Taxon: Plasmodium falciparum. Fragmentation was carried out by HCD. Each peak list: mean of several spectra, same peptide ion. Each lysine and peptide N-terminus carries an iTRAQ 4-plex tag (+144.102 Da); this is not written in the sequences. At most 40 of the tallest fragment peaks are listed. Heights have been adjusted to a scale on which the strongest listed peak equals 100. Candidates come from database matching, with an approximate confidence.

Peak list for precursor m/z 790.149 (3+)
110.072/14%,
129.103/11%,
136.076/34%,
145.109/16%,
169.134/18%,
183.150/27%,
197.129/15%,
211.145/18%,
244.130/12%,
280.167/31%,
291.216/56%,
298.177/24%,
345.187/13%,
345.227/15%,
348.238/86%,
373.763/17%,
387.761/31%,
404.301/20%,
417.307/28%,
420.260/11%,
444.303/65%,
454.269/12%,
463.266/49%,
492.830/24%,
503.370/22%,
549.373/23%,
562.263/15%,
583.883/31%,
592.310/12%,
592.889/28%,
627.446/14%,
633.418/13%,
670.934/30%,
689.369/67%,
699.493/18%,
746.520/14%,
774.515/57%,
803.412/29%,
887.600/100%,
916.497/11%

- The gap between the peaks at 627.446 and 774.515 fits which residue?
  For a gap of 147.069, the match is phenylalanine (F), with residue mass 147.068.

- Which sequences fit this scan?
  KPLFIPISVGLINPENGK
ID confidence: 99%
Alternative assignments: nothing close

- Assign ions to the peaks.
  887.600 = b_5; 348.238 = y_2; 444.303 = b_5^2; 774.515 = b_4; 291.216 = y_1; 280.167 = internal PIS-H2O; 583.883 = b_8-H2O^2; 387.761 = b_4^2; 670.934 = b_10^2; 417.307 = b_1; 592.889 = b_8^2; 183.150 = internal PL-CO; 492.830 = b_6^2; 298.177 = internal PIS; 549.373 = b_7^2; 211.145 = internal PL; 145.109 = tag ion; 746.520 = a_4; 627.446 = b_3; 633.418 = b_9-H2O^2; 454.269 = internal PISVG; 244.130 = internal SVG

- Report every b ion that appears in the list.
  b1, b3, b4, b5, b6, b7, b8 and b10.

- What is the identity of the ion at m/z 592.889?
  Ion: b_8^2. m/z: 592.889. Corresponds to the first 8 residues (KPLFIPIS), charge 2+.